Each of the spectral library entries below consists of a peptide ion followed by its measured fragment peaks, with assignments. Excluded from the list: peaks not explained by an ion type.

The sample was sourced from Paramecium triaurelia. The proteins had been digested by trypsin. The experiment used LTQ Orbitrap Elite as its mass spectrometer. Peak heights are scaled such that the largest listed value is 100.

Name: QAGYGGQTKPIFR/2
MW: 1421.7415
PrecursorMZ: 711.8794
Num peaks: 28
136.075 3 imm(Y)
172.108 3 a2
175.119 3 y1
200.103 5 b2
257.124 3 b3
322.187 2 y2
392.193 2 a4
403.160 2 b4-NH3
420.187 2 b4
460.182 2 b5-NH3
473.777 2 y8(2+)
502.288 5 y9(2+)
517.204 2 b6-NH3
532.324 18 y4
583.820 4 y10(2+)
612.331 13 y11(2+)
647.849 8 y12(2+)
660.419 4 y5
703.368 100 precursor-NH3(2+)
746.313 2 b8-NH3
761.466 7 y6
889.524 2 y7
946.549 5 y8
986.545 1 y9-NH3
1003.569 15 y9
1166.633 4 y10
1223.655 10 y11
1294.690 1 y12
ID confidence: firm

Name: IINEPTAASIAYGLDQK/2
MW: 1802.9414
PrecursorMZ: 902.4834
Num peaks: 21
216.097 9 int. NE-CO
244.092 29 int. NE
275.170 6 y2
357.177 12 int. INE
390.198 7 y3
453.233 4 b4-NH3
470.260 21 b4
560.304 18 y5
658.848 4 y13-H2O(2+)
667.852 37 y13(2+)
723.368 19 y6
794.405 25 y7
907.488 9 y8
994.522 26 y9
1065.558 25 y10
1136.596 13 y11
1237.645 12 y12
1316.690 5 y13-H2O
1334.697 100 y13
1463.740 9 y14
1577.783 15 y15
ID confidence: good